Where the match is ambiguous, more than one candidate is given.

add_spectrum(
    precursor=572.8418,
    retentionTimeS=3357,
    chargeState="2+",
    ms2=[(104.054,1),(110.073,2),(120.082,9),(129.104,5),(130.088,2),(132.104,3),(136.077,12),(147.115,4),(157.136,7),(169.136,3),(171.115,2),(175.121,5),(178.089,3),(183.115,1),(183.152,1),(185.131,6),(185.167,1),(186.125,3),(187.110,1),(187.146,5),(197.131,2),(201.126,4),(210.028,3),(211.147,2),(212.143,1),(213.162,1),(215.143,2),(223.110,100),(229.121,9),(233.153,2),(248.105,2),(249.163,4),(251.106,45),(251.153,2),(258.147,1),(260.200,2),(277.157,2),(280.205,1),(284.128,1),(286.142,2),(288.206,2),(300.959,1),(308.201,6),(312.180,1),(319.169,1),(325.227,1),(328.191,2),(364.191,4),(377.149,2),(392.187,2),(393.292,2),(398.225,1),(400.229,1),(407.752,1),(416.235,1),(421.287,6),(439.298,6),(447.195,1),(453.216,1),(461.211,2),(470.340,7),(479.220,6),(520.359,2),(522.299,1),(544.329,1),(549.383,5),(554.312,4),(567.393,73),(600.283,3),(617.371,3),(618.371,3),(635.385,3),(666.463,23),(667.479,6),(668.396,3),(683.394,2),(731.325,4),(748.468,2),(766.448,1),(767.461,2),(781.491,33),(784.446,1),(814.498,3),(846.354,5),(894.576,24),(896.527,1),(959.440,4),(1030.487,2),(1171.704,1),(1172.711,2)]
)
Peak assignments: 129.104: y1-H2O | 130.088: y1-NH3 | 136.077: Y immonium | 147.115: y1 | 169.136: int(VP-CO) | 183.152: int(PL-CO) | 197.131: int(VP) | 201.126: int(ID-CO) | 211.147: int(PL) | 223.110: a2 | 229.121: int(ID) | 249.163: int(YI-CO) | 251.106: b2 | 260.200: y2 | 277.157: int(YI) | 308.201: int(PPL) | 328.191: int(IDV) | 364.191: b3 | 392.187: int(YID) | 421.287: int(PPLL) | 461.211: b4-H2O | 470.340: y4 | 479.220: b4 | 567.393: y5 | 666.463: y6 | 781.491: y7 | 894.576: y8
Ranking:
1. SYIDVPPLLK (near certain, 99%)
PTMs: none
Formula: C55H89N11O15
Precursor error: +13.2 ppm
Matched intensity: 71%
Cleavages seen: 7 of 9
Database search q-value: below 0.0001
Protein match: 2,3-bisphosphoglycerate-dependent phosphoglycerate mutase (gpmA, A0AB35G0E4)
Location: 117-126
Taxon: Leuconostoc gelidum
Order not fixed by the main ion series: S1-Y2, P7-L8
Probable co-eluting peptide: LALDMFYDR/2 at m/z 572.29, with 175.121: y1 | 185.131: b2 | 453.216: y3 | 600.283: y4 | 731.325: y5 | 846.354: y6 | 959.440: y7

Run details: Protein cleavage by trypsin. Fragmentation by HCD; spectra measured on Q Exactive HF-X.